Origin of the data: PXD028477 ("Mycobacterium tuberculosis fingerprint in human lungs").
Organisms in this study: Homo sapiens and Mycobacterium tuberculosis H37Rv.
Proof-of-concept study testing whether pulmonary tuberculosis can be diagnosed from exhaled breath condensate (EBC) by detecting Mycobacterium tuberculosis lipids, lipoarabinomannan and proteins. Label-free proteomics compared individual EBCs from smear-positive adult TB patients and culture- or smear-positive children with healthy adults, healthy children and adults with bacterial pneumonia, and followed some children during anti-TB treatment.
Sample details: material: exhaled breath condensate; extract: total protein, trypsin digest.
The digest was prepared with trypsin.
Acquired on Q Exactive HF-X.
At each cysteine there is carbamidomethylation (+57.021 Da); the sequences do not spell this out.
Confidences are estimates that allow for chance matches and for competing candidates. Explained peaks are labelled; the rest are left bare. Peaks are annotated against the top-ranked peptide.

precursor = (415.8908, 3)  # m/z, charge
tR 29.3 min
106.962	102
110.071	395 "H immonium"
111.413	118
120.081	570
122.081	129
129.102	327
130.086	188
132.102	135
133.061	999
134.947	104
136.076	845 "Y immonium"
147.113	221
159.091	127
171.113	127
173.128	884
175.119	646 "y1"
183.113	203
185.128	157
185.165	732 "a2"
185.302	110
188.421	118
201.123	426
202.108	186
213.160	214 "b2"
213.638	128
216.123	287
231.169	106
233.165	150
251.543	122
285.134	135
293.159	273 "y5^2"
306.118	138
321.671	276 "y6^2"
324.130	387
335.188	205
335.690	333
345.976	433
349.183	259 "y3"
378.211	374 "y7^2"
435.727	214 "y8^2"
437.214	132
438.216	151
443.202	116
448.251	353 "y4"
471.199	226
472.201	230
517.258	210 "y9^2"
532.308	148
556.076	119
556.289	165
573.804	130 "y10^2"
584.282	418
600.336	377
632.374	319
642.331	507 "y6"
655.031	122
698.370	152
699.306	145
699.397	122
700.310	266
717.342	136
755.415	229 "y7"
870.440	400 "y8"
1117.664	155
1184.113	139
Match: VLYDLGHVSSR (0.99)
Molecular formula: C55H88N16O17
Cleavages seen: 9 of 10
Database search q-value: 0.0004
Protein match: Leucine--tRNA ligase (leuS, P9WFV1)
Residues: 675-685
Neutral mass: 1244.651 Da